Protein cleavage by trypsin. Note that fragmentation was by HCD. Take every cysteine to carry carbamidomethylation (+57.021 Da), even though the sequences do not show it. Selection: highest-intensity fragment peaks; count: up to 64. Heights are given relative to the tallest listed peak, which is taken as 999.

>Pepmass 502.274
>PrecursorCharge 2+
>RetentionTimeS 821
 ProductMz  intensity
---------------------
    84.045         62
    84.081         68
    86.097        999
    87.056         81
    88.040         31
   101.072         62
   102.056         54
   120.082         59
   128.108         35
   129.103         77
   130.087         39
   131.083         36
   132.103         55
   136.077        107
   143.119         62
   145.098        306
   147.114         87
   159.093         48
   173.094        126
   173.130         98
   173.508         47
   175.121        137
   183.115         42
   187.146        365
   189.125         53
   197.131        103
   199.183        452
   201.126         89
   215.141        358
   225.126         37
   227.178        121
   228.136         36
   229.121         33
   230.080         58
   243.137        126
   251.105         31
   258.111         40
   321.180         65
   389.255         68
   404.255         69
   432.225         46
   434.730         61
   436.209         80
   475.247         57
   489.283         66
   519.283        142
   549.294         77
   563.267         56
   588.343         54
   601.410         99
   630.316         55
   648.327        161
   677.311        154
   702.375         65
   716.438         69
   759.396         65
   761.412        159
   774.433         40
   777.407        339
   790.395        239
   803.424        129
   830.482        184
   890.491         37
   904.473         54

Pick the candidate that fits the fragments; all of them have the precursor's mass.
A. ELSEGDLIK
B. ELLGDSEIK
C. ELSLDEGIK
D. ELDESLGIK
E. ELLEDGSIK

Answer: E
Matched b and y ions per candidate: 3 for A, 4 for B, 3 for C, 3 for D and 6 for E.

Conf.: 99%
Peak labels: 84.05: Imm-E-H2O, 84.08: Imm-K-NH3, 86.10: Imm-L/I, 88.04: Imm-D, 102.06: a(1), 129.10: y(1)-H2O, 130.09: y(1)-NH3, 147.11: y(1), 215.14: a(2), 225.13: b(2)-H2O, 243.14: b(2), 404.26: y(4), 519.28: y(5), 630.32: y(6)-H2O, 648.33: y(6), 761.41: y(7)